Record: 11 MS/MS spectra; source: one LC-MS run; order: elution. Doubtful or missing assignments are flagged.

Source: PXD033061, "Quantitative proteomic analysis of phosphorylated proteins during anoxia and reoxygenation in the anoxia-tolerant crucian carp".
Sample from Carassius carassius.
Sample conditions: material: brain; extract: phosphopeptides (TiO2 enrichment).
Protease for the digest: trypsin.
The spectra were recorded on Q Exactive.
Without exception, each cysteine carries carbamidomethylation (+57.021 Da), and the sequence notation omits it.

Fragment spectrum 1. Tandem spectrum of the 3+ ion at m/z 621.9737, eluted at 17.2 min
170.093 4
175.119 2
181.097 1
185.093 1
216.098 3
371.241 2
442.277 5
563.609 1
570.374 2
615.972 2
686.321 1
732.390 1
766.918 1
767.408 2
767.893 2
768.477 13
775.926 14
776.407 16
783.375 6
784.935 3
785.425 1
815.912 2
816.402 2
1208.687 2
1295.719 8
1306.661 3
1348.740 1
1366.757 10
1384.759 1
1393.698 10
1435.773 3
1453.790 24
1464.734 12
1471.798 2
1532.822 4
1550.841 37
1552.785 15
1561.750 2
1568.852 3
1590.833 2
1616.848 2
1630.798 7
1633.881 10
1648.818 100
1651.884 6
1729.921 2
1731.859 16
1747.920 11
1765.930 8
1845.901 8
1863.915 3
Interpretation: GGTPSASTRNS(+79.97)PTKAPVR, probability 0.85 / GGTPSAST(+79.97)RNSPTKAPVR, probability 0.10
PTMs: phosphorylation on S11
Chemical formula: C73H127N26O29P
Calculated monoisotopic mass: 1862.9000 Da
Annotation (first sequence):
175.12 y1
371.24 y3
442.28 y4
570.37 y5
768.48 y7
1306.66 y11
1393.70 y12
1464.73 y13
1648.82 y15
216.10 b3
1208.69 y11-H3PO4
1295.72 y12-H3PO4
1366.76 y13-H3PO4
1453.79 y14-H3PO4
1550.84 y15-H3PO4
1630.80 y15-H2O
775.93 y15-H3PO4^2+
815.91 y15-H2O^2+
816.40 y15-NH3^2+
1651.88 y16-H3PO4
1731.86 y16-H2O
615.97 precursor-H2O^3+
1863.92 precursor
185.09 internal PS

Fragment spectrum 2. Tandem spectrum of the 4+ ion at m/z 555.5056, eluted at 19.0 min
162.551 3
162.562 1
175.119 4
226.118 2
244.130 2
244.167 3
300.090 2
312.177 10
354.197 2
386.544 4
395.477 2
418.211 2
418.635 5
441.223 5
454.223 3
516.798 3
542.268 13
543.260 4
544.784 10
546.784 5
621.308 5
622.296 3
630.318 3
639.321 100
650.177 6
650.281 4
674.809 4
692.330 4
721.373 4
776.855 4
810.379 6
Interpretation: NPSS(+79.97)PVHRDQPDGLPTEHR, probability 0.65 / NPS(+79.97)SPVHRDQPDGLPTEHR, probability 0.25
Annotation (first sequence):
175.12 y1
312.18 y2
441.22 y3
542.27 y4
639.32 y5
621.31 y5-H2O
622.30 y5-NH3
226.12 internal QP

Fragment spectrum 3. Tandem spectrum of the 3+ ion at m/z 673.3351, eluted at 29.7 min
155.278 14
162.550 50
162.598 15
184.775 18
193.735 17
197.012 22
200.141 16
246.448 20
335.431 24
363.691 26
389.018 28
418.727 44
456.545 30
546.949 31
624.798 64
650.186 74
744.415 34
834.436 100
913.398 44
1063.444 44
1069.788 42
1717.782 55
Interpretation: no reliable match

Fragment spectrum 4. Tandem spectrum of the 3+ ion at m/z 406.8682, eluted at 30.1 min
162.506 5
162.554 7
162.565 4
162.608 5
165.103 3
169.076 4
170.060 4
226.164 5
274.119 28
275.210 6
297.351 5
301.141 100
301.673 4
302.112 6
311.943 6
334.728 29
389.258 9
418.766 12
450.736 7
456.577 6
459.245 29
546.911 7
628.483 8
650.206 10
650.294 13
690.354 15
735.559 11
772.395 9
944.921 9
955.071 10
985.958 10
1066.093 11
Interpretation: no confident match

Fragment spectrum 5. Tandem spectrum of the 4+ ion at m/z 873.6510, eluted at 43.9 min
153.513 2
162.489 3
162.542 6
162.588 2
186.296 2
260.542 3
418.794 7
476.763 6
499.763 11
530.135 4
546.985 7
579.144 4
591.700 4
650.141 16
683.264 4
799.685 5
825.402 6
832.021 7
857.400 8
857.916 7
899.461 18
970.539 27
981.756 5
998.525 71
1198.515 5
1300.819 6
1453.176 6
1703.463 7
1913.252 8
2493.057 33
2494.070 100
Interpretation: unassigned

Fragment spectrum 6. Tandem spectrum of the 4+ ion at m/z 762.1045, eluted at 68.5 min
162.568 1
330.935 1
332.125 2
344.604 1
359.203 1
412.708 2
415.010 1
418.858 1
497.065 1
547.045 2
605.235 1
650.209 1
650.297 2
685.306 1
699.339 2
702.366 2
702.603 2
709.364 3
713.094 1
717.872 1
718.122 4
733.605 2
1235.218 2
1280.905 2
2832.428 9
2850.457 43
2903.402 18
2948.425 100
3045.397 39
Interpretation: not identified

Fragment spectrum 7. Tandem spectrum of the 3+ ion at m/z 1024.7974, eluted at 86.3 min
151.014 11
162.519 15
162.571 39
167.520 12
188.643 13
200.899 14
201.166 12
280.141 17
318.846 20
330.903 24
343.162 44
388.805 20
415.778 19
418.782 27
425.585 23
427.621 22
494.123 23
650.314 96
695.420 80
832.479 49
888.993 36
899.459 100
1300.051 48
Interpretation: unknown

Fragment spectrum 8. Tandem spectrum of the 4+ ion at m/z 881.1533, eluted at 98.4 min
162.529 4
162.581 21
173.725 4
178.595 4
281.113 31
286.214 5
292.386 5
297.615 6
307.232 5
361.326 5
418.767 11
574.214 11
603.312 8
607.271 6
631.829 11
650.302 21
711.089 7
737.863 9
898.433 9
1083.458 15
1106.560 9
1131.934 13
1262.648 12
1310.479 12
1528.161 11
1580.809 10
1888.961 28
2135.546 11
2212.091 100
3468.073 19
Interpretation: no reliable match

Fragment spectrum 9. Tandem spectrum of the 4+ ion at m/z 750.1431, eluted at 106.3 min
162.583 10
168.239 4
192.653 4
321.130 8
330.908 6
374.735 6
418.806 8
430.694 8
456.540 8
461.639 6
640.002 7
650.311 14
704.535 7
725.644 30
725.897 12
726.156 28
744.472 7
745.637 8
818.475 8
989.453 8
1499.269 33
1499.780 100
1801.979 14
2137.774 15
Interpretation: no peptide assigned

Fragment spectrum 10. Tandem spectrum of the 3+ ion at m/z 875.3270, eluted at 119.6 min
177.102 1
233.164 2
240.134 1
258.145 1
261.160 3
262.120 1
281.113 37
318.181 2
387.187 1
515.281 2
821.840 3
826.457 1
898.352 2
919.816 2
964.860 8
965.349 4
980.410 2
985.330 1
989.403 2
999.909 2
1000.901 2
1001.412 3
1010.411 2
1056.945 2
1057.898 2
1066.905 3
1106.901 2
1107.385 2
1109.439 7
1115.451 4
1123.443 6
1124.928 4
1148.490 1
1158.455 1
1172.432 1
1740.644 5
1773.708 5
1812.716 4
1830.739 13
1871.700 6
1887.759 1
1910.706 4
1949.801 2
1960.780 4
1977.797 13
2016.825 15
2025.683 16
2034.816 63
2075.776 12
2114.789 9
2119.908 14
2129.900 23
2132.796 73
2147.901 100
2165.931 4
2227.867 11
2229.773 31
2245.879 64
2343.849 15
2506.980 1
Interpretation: not identified

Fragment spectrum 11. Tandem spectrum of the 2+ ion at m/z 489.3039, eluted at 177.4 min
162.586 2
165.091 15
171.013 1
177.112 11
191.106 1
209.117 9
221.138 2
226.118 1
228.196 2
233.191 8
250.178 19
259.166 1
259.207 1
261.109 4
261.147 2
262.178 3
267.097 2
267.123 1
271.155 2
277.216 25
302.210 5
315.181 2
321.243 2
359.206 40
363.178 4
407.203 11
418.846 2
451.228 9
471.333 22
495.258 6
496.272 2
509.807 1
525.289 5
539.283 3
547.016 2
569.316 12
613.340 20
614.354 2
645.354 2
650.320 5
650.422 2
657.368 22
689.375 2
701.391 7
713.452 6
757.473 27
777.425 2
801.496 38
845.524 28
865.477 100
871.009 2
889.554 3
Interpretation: VRLLPSHR, probability 0.30
Annotation:
496.27 y4